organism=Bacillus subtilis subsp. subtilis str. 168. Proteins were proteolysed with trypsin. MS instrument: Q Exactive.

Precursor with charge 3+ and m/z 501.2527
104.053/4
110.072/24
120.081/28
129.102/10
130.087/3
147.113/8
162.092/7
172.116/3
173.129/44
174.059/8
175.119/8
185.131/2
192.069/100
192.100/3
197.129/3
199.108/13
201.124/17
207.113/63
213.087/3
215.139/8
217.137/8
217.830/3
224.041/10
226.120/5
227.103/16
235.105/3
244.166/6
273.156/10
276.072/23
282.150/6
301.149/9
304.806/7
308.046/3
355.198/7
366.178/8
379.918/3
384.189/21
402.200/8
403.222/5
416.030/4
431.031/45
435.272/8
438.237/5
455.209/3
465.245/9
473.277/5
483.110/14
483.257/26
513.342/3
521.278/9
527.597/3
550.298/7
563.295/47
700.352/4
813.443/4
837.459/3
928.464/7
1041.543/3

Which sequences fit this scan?
SFPEIDLHPQYR
Conf.: 99%

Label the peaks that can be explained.
imm. H: 110.072
imm. F: 120.081
y1: 175.119
a2: 207.113
b2: 235.105
y4 2+: 282.150
internal DLH: 366.178
y8 2+: 521.278
y4: 563.295
y5: 700.352
y6: 813.443
y7: 928.464
y8: 1041.543

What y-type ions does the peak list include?
y1, y4, y5, y6, y7 and y8.

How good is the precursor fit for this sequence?
From the calculated m/z, 501.2527, an error of +0.1 ppm follows.

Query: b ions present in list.
b2.

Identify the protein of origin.
RNA polymerase sigma-54 factor (sigL, P24219), residues 251 to 262.